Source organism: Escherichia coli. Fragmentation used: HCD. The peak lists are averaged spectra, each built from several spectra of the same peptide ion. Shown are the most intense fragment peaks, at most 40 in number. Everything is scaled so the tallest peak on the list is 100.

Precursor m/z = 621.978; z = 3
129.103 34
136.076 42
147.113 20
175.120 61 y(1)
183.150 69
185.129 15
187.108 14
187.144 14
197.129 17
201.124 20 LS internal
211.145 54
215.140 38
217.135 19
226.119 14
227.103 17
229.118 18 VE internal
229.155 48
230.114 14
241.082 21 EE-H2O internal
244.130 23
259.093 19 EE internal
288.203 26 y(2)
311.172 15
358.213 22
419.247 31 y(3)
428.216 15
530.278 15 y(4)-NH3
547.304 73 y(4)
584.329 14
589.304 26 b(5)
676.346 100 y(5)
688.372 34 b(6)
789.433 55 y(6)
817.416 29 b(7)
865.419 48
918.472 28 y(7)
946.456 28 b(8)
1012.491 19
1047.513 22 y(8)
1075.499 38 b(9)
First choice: KLSEMVEEELEQMIR - high
PTMs: none; Molecular formula: C78H134N20O28S2; Monoisotopic mass: 1862.9118 Da; Share of listed intensity explained: 52%; Backbone bonds with an ion: 10 of 14; Protein: HTH-type transcriptional repressor NanR (nanR, P0A8W0); Order not shown by the fragments: K1-M5